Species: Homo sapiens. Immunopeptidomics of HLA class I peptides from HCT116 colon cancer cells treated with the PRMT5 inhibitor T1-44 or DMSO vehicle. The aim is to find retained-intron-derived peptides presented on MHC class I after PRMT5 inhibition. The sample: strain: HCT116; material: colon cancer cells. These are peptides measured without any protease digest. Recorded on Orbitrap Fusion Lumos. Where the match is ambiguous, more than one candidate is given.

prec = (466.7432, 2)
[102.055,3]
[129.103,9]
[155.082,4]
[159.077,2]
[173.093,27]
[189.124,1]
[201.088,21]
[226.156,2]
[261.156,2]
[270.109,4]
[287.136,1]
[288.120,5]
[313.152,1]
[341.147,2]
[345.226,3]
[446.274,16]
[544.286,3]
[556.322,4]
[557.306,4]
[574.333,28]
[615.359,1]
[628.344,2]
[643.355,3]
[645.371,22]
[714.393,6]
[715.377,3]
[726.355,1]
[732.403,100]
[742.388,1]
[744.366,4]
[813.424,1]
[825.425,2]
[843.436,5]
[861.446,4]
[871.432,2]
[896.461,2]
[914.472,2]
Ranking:
  AESAQTRVA | high, 99%
Explained intensity: 89%
Cleavages seen: 8 of 8
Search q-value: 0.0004
Protein match: A-kinase anchor protein 8 (AKAP8, O43823)
Taxon: Homo sapiens
Neutral mass: 931.472 Da
Peak labels:
- y2 +VA, 189.124
- y3 +R, 345.226
- y4 +T, 446.274
- y5 +Q, 574.333
- y6 +A, 645.371
- y7 +S, 732.403
- y8 +E, 861.446
- b2 +AE, 201.088
- b3 +S, 288.120
- b7, 744.366
- b8 +V, 843.436
- y5-18, 556.322
- y5-17, 557.306
- y6-17, 628.344
- y7-18, 714.393
- y7-17, 715.377
- b3-18, 270.109
- b4-18, 341.147
- b7-18, 726.355
- b8-18, 825.425
- a2, 173.093
- int SA, 159.077
- int SAQ, 287.136
- imm(E), 102.055